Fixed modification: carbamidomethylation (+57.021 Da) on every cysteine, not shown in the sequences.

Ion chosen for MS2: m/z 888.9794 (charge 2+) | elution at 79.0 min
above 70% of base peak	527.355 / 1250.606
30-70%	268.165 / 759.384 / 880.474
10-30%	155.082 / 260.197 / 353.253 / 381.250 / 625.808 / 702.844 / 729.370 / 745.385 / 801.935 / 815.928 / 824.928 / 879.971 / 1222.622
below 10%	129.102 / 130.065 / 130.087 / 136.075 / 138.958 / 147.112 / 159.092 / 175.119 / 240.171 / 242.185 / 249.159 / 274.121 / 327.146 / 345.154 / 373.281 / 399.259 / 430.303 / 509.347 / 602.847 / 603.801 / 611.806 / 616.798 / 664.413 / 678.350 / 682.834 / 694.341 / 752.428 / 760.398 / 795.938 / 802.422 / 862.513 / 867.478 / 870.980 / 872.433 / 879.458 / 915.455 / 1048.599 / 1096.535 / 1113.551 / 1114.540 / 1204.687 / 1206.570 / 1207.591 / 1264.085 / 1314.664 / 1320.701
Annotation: 129.102 = y1-H2O, 130.087 = y1-NH3, 147.112 = y1, 155.082 = internal-PG, 159.092 = W immonium, 242.185 = y2-H2O, 260.197 = y2, 268.165 = internal-PGL, 274.121 = b2, 327.146 = b3-H2O, 345.154 = b3, 373.281 = y3, 381.250 = internal-PGLI, 430.303 = y4, 527.355 = y5, 602.847 = y10 2+, 616.798 = b10-H2O 2+, 625.808 = b10 2+, 664.413 = y6, 694.341 = b12-NH3 2+, 702.844 = b12 2+, 729.370 = b6, 752.428 = y13 2+, 759.384 = b13 2+, 795.938 = y14 2+, 815.928 = b14 2+, 862.513 = y8, 879.971 = precursor-H2O 2+, 880.474 = precursor-NH3 2+, 915.455 = b7, 1048.599 = y9, 1096.535 = b9-NH3, 1113.551 = b9, 1204.687 = y10, 1250.606 = b10
Assignment: WSAIDRWPTHPGLIK
Confidence: 99%
Lower-ranked matches: n/a
Modifications: none
Formula: C84H125N23O20
Monoisotopic mass: 1775.9471 Da
Matched intensity: 76%
Bonds covered: 12 of 14
Protein match: Ferrochelatase (NEMVEDRAFT_v1g186132, A7S629)
Observed mass: 1775.944 Da

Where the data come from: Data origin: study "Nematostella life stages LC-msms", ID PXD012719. Species sampled: Nematostella vectensis. For digestion, trypsin was used. Measured on Q Exactive (HCD).